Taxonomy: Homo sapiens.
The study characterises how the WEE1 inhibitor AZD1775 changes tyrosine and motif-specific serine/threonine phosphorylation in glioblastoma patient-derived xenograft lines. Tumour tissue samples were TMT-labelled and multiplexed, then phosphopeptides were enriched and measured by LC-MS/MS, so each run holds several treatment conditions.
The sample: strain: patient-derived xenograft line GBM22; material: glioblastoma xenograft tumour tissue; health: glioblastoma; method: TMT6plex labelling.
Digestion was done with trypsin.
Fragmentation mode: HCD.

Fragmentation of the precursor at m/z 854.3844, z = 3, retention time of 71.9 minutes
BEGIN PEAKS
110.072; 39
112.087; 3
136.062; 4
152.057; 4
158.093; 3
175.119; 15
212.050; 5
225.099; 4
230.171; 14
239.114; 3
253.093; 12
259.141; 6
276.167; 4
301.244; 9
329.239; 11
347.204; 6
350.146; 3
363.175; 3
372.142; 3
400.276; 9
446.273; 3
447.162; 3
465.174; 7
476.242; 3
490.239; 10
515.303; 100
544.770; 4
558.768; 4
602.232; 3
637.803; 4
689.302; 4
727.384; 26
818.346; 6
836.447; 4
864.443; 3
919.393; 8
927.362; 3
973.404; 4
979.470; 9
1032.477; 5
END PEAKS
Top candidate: [TMT6plex]-IADPEHDHT[Phospho]GFLTEY[Phospho]VATR, 90%
PTMs: a TMT 6/10/11-plex tag on the N-terminus, phosphorylation on T9 and phosphorylation on Y15; Calculated mass: 2560.1239 Da; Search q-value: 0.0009; Precursor neutral mass: 2560.131 Da; Order not shown by the fragments: I1-F11
What each peak is:
BEGIN PEAKS
110.072; 39 Imm-H
112.087; 3 Imm-R-NH3
136.062; 4 none
152.057; 4 none
158.093; 3 y1-NH3
175.119; 15 y1
212.050; 5 none
225.099; 4 none
230.171; 14 cleaved tag
239.114; 3 none
253.093; 12 none
259.141; 6 y2-NH3
276.167; 4 y2
301.244; 9 none
329.239; 11 none
347.204; 6 y3
350.146; 3 none
363.175; 3 none
372.142; 3 none
400.276; 9 none
446.273; 3 y4
447.162; 3 none
465.174; 7 none
476.242; 3 none
490.239; 10 none
515.303; 100 none
544.770; 4 none
558.768; 4 none
602.232; 3 none
637.803; 4 none
689.302; 4 y5
727.384; 26 none
818.346; 6 y6
836.447; 4 none
864.443; 3 none
919.393; 8 y7
927.362; 3 none
973.404; 4 none
979.470; 9 none
1032.477; 5 y8
END PEAKS